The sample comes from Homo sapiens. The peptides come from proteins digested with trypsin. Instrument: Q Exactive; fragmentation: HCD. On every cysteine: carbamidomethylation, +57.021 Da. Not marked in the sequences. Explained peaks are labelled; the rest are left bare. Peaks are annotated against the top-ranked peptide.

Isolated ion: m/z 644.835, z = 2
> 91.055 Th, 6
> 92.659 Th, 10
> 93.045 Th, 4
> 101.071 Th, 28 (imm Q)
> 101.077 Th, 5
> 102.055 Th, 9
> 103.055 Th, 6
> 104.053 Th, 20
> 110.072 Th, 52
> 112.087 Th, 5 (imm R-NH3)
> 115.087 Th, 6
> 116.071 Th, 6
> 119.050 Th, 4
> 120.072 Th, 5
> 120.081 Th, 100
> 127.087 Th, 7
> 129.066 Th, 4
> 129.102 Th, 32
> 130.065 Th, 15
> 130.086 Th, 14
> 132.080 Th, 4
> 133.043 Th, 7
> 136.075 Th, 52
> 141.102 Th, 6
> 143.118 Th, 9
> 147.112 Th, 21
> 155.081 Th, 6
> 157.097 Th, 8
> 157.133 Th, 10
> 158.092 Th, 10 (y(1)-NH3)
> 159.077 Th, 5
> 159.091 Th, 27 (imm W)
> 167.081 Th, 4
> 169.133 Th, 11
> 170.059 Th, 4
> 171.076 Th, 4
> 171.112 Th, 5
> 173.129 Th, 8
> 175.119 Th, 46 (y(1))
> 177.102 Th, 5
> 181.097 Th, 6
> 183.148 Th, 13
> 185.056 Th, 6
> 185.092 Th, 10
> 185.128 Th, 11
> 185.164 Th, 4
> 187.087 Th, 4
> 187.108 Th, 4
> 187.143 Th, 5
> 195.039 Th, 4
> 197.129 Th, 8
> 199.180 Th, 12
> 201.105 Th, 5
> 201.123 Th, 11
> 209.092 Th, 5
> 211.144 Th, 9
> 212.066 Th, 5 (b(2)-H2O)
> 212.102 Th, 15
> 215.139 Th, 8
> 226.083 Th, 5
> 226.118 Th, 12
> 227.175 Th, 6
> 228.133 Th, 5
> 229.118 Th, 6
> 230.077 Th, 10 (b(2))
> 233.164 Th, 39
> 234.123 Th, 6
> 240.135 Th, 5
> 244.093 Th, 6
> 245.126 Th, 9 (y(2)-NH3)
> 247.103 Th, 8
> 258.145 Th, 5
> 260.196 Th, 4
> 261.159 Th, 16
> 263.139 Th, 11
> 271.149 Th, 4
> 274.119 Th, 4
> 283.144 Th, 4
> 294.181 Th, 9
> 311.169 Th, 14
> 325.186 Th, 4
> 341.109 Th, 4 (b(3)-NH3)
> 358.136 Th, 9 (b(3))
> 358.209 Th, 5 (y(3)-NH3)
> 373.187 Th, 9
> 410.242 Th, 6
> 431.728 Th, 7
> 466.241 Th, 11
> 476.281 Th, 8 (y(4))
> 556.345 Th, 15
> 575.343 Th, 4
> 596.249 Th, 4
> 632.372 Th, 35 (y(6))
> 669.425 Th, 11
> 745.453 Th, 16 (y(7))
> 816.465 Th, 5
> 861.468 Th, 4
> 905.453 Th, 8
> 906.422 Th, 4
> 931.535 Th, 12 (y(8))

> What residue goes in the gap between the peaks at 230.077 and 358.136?
Subtraction gives 128.059, which matches the residue mass of glutamine (Q) (128.059).

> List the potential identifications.
DNQWLGVTLSR
ID confidence: 99%

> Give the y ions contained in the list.
y1, y4, y6, y7 and y8.

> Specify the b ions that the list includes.
b2 and b3.

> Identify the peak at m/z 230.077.
The signal at m/z 230.077 corresponds to b(2), namely the first 2 residues (DN), charge 1+.